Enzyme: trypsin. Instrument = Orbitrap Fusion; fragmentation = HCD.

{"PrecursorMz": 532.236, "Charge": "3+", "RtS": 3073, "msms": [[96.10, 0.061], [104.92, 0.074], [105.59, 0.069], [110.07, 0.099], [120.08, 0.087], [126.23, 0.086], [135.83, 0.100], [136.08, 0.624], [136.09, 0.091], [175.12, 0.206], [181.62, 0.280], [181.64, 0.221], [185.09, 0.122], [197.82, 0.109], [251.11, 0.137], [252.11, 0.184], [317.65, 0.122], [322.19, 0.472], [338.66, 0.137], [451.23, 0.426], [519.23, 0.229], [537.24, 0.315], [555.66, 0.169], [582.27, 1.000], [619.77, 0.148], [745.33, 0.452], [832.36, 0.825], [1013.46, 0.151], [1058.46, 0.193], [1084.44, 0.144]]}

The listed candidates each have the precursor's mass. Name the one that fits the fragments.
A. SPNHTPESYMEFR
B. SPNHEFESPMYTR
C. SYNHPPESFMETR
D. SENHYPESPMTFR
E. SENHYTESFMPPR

Best fit: A
In terms of matched b and y ions, the counts are 10 for A, 2 for B, 2 for C, 2 for D and 1 for E.

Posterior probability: 0.99
Marked peaks:
110.07 immonium H
120.08 immonium F
136.08 immonium Y
175.12 y1+
185.09 b2+
252.11 internal NH
317.65 b6++
322.19 y2+
451.23 y3+
519.23 b5-H2O+
537.24 b5+
582.27 y4+
745.33 y5+
832.36 y6+
1058.46 y8+